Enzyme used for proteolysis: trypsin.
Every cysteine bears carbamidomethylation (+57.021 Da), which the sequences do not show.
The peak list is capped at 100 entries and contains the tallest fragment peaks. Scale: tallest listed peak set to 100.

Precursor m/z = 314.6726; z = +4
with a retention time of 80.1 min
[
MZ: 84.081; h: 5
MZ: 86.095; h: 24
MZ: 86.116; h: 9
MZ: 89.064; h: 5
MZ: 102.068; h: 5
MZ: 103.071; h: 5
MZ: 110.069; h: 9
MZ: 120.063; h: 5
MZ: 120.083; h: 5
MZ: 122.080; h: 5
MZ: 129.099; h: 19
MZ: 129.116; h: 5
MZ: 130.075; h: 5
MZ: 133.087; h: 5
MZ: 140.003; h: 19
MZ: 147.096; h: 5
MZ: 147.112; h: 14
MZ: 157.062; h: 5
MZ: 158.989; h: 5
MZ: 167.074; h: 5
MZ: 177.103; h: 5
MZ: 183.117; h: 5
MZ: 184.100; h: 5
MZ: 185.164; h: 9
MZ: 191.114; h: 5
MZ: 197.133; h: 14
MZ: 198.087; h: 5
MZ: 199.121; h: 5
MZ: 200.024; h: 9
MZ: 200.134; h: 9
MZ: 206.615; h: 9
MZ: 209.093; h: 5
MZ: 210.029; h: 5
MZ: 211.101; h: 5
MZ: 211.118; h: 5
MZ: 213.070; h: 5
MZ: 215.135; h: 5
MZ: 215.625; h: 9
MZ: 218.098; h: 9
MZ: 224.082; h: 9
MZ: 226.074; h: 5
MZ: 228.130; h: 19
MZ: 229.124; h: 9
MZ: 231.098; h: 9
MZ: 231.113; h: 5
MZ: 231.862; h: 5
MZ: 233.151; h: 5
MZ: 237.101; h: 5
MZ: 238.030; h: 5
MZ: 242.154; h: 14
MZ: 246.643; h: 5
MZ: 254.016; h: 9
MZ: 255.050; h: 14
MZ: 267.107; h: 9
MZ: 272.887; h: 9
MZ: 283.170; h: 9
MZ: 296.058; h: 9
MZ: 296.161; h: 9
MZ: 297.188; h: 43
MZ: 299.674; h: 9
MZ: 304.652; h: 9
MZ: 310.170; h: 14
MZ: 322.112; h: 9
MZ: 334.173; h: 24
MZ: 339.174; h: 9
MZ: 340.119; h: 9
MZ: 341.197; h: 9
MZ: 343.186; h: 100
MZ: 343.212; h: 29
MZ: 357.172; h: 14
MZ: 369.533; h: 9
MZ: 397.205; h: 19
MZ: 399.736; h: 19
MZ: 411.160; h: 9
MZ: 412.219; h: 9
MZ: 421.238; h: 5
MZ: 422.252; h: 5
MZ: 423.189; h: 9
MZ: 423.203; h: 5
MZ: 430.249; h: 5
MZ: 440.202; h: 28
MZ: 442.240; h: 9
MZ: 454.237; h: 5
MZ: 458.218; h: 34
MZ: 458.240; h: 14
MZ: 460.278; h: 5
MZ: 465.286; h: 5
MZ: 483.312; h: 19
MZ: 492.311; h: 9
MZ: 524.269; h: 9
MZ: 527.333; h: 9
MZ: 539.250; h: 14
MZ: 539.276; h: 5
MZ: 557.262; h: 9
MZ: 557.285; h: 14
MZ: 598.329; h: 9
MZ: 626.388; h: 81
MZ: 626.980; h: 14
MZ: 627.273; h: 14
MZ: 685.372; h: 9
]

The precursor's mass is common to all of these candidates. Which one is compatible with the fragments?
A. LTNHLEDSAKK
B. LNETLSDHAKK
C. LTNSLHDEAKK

B fits best. Matched b and y fragment ions: 3 for A, 12 for B and 2 for C.

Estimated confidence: 0.99
Ion assignments: y6++ 343.186 | b4 458.218 | b4-H2O 440.202 | immonium L/I 86.095 | y6-H2O++ 334.173 | y1-H2O 129.099 | b2 228.130 | y7++ 399.736 | y4 483.312 | y1 147.112 | y4++ 242.154 | parent-H2O++++ 310.170 | b3 357.172 | immonium H 110.069 | a2 200.134 | y6+++ 229.124 | y5++ 299.674 | internal SDH-H2O 322.112 | b3-H2O 339.174 | internal SDH 340.119 | internal SDHA 411.160 | y5 598.329 | y6 685.372 | immonium K-NH3 84.081 | b2-NH3 211.101 | y4-H2O 465.286